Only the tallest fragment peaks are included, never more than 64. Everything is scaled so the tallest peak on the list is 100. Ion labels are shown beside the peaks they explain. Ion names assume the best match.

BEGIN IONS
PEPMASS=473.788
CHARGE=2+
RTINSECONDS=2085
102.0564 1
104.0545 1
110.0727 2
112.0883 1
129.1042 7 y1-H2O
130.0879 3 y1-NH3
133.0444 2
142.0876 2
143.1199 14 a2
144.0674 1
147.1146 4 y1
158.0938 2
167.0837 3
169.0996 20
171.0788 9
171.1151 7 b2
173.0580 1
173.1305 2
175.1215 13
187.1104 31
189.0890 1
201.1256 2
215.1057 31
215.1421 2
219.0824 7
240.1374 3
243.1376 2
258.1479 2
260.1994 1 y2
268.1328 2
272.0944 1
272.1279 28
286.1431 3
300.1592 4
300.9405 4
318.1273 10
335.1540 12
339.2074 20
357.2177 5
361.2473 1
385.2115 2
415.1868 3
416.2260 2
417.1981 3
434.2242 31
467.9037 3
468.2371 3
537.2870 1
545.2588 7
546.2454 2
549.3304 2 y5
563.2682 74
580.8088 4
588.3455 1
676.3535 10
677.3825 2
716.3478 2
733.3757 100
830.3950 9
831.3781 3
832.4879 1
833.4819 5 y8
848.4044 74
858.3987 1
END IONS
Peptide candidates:
- IGVQTTSLK (highly likely)
Mods: none | Cleavages seen: 5 of 8 | Species: Carnobacterium divergens | Neutral mass: 945.561 Da | Residues the ladder does not order: V3-Q4, T5-S7
Probable co-eluting peptide: VDGLEVC[Carbamidomethyl]R, charge 2, m/z 474.24; its peaks: 175.1215 y1 | 215.1057 b2 | 272.1279 b3 | 335.1540 y2 | 385.2115 b4 | 434.2242 y3 | 563.2682 y4 | 676.3535 y5 | 733.3757 y6 | 848.4044 y7

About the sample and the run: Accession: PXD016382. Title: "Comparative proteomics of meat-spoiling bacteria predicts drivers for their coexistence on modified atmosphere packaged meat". Sample details: material: bacterial cells; medium: meat simulation medium; time: exponential growth phase. The peptides come from proteins digested with trypsin. Spectra from Q Exactive HF-X, fragmentation method HCD.